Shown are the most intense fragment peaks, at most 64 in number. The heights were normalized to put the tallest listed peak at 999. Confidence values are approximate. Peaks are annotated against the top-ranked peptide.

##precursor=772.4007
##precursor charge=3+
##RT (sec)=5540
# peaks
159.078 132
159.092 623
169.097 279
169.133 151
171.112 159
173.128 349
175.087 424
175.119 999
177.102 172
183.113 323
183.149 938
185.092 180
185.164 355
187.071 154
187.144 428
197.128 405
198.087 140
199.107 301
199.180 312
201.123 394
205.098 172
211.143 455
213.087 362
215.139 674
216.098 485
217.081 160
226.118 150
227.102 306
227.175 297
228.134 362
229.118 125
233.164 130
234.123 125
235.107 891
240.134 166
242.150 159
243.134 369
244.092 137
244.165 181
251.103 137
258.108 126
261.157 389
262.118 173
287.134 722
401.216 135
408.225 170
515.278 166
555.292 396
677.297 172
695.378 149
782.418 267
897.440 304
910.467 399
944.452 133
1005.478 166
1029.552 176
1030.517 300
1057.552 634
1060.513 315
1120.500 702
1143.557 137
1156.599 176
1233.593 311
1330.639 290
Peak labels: 261.157 is y(2) +NK, 408.225 is y(3) +F, 555.292 is y(4) +F, 782.418 is y(7) +GAV, 897.440 is y(8) +D, 1060.513 is y(9) +Y, 211.143 is b(2) +LP, 695.378 is b(6), 910.467 is b(9) +GTG, 1057.552 is b(10) +F, 1156.599 is b(11) +V, 183.149 is a(2), 1029.552 is a(10), 198.087 is int(GTG-H2O), 216.098 is int(GTG), 228.134 is int(GAV), 244.092 is int(DGA)
Putative peptide: LPNRVDGTGFVVYDGAVFFNK
Confidence: 0.99
Next best: none close
Mods: none
Theoretical neutral mass: 2314.1746 Da
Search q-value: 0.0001
Residues the ladder does not order: L1-P2, N3-D6, G7-G9, G15-V17, N20-K21

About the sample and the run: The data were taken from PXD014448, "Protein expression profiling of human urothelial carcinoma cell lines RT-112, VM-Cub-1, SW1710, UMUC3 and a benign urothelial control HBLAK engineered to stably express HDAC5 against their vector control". The biological material was derived from Homo sapiens. The sample: strain: UM-UC-3; material: cultured cells; genotype: HDAC5 overexpression (lentiviral); health: urothelial carcinoma; medium: DMEM GlutaMAX with 10% fetal calf serum. Enzyme used for proteolysis: trypsin. Acquired on Q Exactive with HCD.